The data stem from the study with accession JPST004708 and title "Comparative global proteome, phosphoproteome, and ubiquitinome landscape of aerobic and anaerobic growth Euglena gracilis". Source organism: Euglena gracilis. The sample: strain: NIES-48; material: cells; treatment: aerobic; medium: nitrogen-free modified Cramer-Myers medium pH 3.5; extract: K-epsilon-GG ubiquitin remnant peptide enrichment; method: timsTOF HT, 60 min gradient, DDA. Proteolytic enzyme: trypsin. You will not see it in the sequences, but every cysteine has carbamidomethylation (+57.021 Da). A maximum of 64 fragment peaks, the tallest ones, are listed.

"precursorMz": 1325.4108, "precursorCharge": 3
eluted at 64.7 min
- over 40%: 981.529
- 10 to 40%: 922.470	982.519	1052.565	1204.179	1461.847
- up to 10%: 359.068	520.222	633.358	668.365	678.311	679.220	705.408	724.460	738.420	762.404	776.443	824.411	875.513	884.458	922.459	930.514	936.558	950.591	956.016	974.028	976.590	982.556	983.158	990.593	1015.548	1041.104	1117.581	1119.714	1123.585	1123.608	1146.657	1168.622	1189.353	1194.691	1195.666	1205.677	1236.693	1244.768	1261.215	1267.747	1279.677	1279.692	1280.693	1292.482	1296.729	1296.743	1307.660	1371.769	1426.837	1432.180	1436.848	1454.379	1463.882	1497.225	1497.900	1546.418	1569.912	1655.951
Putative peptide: LYVGWFGVLMIPTLLTAATVFIIAFIAAPPVDIDGIR
Chance of being right: 60%
Other possibilities: something unlisted (40%)
Identified fragments: y8 (884.458) | b8 (922.470) | y9 (981.529) | y9 isotope (982.519) | y20-H2O++ (1041.104) | y10 (1052.565) | y11 (1123.608) | y12 (1236.693) | b11 (1279.692) | y28-NH3++ (1461.847)